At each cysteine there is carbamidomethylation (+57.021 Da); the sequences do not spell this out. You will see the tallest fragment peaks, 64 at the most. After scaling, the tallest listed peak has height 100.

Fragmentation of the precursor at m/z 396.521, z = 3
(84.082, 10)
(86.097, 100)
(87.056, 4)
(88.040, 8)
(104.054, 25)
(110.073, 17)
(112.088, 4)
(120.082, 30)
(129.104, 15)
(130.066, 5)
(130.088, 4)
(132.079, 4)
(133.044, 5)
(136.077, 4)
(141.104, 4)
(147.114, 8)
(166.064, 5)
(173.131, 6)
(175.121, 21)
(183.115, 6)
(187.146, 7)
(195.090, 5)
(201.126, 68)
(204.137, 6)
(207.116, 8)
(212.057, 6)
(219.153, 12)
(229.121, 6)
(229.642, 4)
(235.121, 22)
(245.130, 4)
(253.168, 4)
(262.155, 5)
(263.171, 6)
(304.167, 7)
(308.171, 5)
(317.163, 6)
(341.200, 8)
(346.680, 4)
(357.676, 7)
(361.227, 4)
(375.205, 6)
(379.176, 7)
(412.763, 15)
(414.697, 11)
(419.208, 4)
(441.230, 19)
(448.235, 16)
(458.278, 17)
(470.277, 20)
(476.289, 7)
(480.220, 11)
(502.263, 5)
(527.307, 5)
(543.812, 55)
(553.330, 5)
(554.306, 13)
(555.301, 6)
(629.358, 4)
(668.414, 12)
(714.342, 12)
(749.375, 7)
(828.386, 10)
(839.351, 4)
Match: DLMNCLHER
Match probability: 0.99
Alternatives: -
PTMs: only the fixed ones
Calculated mass: 1186.5223 Da
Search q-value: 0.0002
Source protein: Protein kinase C and casein kinase substrate in neurons protein 2 (PACSIN2, Q9UNF0)
Location: 40-48
Species: Homo sapiens
Residues the ladder does not order: D1-L2
Ion assignments:
(84.082, 10) (unassigned)
(86.097, 100) (immonium L/I)
(87.056, 4) (immonium N)
(88.040, 8) (a1)
(104.054, 25) (immonium M)
(110.073, 17) (immonium H)
(112.088, 4) (immonium R-NH3)
(120.082, 30) (unassigned)
(129.104, 15) (unassigned)
(130.066, 5) (unassigned)
(130.088, 4) (unassigned)
(132.079, 4) (unassigned)
(133.044, 5) (immonium C(cam))
(136.077, 4) (unassigned)
(141.104, 4) (unassigned)
(147.114, 8) (unassigned)
(166.064, 5) (unassigned)
(173.131, 6) (unassigned)
(175.121, 21) (y1)
(183.115, 6) (unassigned)
(187.146, 7) (unassigned)
(195.090, 5) (unassigned)
(201.126, 68) (a2)
(204.137, 6) (unassigned)
(207.116, 8) (unassigned)
(212.057, 6) (unassigned)
(219.153, 12) (unassigned)
(229.121, 6) (b2)
(229.642, 4) (unassigned)
(235.121, 22) (unassigned)
(245.130, 4) (unassigned)
(253.168, 4) (unassigned)
(262.155, 5) (unassigned)
(263.171, 6) (unassigned)
(304.167, 7) (y2)
(308.171, 5) (unassigned)
(317.163, 6) (unassigned)
(341.200, 8) (unassigned)
(346.680, 4) (unassigned)
(357.676, 7) (y5++)
(361.227, 4) (unassigned)
(375.205, 6) (unassigned)
(379.176, 7) (unassigned)
(412.763, 15) (unassigned)
(414.697, 11) (y6++)
(419.208, 4) (unassigned)
(441.230, 19) (y3)
(448.235, 16) (unassigned)
(458.278, 17) (unassigned)
(470.277, 20) (unassigned)
(476.289, 7) (unassigned)
(480.220, 11) (y7++)
(502.263, 5) (unassigned)
(527.307, 5) (unassigned)
(543.812, 55) (unassigned)
(553.330, 5) (unassigned)
(554.306, 13) (y4)
(555.301, 6) (unassigned)
(629.358, 4) (unassigned)
(668.414, 12) (unassigned)
(714.342, 12) (y5)
(749.375, 7) (unassigned)
(828.386, 10) (y6)
(839.351, 4) (unassigned)

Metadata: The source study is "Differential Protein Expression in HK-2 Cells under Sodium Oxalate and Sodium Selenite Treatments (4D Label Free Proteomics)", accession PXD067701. The sample comes from Homo sapiens. The digestion used trypsin. Acquired on Q Exactive with HCD.